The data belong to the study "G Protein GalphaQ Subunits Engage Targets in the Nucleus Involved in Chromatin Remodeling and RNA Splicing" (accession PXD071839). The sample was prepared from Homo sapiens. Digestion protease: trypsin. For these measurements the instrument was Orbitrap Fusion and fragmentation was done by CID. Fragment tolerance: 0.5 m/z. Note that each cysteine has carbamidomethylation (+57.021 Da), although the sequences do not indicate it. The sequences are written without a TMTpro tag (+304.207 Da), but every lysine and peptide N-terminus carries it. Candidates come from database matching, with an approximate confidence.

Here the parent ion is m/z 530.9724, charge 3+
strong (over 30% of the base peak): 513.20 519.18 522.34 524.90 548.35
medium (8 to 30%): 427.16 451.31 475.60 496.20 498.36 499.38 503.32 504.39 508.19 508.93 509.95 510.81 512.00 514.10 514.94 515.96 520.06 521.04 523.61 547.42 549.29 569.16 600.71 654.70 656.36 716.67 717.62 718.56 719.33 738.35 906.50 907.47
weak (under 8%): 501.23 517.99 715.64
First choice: ATSSSPAHPK [moderate]
Precursor neutral mass: 1589.895 Da
Peak identities:
427.16: y5(2+)
451.31: y1
513.20: b8-18(2+)
522.34: b8(2+)
524.90: prec-18(3+)
548.35: y2
549.29: y2 isotope
738.35: b5
906.50: b7
907.47: b7 isotope